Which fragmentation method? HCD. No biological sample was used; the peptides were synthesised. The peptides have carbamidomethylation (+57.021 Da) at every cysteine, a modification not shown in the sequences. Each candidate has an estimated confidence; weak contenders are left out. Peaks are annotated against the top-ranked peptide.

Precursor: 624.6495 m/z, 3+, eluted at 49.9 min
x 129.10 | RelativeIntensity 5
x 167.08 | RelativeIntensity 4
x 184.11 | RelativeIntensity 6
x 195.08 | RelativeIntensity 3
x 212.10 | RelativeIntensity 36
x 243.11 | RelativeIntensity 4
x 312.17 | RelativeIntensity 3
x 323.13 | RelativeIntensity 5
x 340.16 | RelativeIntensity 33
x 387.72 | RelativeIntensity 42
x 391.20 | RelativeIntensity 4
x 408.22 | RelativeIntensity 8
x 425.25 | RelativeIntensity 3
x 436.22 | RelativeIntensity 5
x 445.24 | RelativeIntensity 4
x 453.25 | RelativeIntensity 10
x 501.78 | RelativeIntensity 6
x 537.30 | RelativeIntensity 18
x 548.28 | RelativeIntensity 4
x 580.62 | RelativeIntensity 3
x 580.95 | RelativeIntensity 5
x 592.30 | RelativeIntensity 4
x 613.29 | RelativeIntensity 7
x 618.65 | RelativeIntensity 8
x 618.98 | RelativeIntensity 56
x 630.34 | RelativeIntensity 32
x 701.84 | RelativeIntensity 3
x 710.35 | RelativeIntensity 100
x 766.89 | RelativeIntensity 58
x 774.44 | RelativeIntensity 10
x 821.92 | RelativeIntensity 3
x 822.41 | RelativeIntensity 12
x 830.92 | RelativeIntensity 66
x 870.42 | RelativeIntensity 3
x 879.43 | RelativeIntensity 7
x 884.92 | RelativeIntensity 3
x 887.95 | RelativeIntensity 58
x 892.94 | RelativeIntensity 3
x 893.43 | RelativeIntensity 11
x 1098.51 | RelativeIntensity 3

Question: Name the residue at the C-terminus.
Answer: It is arginine (R).

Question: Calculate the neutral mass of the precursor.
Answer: Evaluating 3 × (m/z − 1.00728) gives 1870.927 Da.

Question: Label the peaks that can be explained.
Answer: 774.44 (y(6)), 387.72 (y(6)^2+), 445.24 (y(7)^2+), 501.78 (y(8)^2+), 537.30 (y(9)^2+), 630.34 (y(10)^2+), 710.35 (y(11)^2+), 766.89 (y(12)^2+), 830.92 (y(13)^2+), 887.95 (y(14)^2+), 592.30 (y(14)^3+), 212.10 (b(2)), 340.16 (b(3)), 453.25 (b(4)), 1098.51 (b(9)), 701.84 (y(11)-NH3^2+), 821.92 (y(13)-H2O^2+), 822.41 (y(13)-NH3^2+), 879.43 (y(14)-NH3^2+), 195.08 (b(2)-NH3), 323.13 (b(3)-NH3), 436.22 (b(4)-NH3), 184.11 (a(2)), 312.17 (a(3)), 425.25 (a(4)), 618.65 (parent-H2O^3+), 618.98 (parent-NH3^3+), 243.11 (int NQ)

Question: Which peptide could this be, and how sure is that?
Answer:
- PNQICWALDGLLRCR [secure, 99%]